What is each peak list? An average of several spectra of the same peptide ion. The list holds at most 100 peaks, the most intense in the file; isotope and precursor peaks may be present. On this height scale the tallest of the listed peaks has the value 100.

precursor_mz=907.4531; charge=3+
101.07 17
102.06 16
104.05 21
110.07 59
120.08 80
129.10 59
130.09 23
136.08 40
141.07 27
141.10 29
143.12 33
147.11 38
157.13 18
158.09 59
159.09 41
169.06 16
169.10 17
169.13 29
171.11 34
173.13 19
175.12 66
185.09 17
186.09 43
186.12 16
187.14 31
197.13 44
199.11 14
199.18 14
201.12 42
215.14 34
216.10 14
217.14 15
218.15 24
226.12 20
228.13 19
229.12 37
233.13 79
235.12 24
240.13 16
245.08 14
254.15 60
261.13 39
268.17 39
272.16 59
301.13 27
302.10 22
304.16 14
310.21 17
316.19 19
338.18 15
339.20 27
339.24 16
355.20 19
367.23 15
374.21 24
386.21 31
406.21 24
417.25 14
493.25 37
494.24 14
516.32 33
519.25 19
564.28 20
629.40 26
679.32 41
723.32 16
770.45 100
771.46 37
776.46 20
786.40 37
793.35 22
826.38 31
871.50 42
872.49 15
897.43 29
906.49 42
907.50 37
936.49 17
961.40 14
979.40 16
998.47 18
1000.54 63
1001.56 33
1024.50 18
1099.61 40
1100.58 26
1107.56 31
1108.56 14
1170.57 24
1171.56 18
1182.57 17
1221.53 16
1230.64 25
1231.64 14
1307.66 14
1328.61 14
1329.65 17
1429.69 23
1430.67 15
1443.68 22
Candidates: {"DEGKAFDESIEIGVMVETPAAATIAR": 0.90}
From protein: Phosphoenolpyruvate-protein phosphotransferase (ptsI, P08839)
Assigned peaks:
m/z 102.06: immonium E
m/z 104.05: immonium M
m/z 120.08: immonium F
m/z 158.09: y1-NH3
m/z 175.12: y1
m/z 240.13: int(PAA)
m/z 245.08: b2
m/z 302.10: b3
m/z 770.45: y8
m/z 771.46: y8 iso1
m/z 871.50: y9
m/z 872.49: y9 iso1
m/z 961.40: b9-H2O
m/z 979.40: b9
m/z 1000.54: y10
m/z 1001.56: y10 iso1
m/z 1099.61: y11
m/z 1221.53: b11

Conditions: Species sampled: Escherichia coli. Peptide fragmentation: HCD.